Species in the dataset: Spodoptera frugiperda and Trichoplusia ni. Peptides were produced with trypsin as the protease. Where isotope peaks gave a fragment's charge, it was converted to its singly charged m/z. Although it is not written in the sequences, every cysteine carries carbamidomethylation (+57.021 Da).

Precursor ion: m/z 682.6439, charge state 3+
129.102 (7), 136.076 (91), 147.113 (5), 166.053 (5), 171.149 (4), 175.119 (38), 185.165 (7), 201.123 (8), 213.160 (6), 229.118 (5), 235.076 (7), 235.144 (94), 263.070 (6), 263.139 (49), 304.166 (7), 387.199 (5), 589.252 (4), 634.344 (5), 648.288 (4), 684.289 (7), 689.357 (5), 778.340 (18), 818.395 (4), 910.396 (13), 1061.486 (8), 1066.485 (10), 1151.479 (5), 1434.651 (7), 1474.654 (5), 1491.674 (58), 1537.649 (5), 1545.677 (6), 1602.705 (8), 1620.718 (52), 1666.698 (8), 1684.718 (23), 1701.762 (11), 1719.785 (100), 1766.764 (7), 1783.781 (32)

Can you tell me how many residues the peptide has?
Its length is 17 residues.

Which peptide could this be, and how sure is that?
YVVEGGVM[Oxidation]ERPEHCPDR (prob. 99%)

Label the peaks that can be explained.
136.076: immonium Y, 175.119: y1, 201.123: VE-28 internal, 229.118: VE internal, 235.144: a2, 263.139: b2, 387.199: y3, 684.289: y5, 778.340: y13^2, 1066.485: y8, 1434.651: y12-64, 1491.674: y13-64, 1620.718: y14-64, 1666.698: y14-18, 1684.718: y14, 1719.785: y15-64, 1766.764: y15-17, 1783.781: y15

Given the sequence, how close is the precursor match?
Theoretical m/z 682.6438; mass error +0.2 ppm.

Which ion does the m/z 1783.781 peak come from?
m/z 1783.781 corresponds to y15, i.e. the last 15 residues (VEGGVMERPEHCPDR), charge 1+.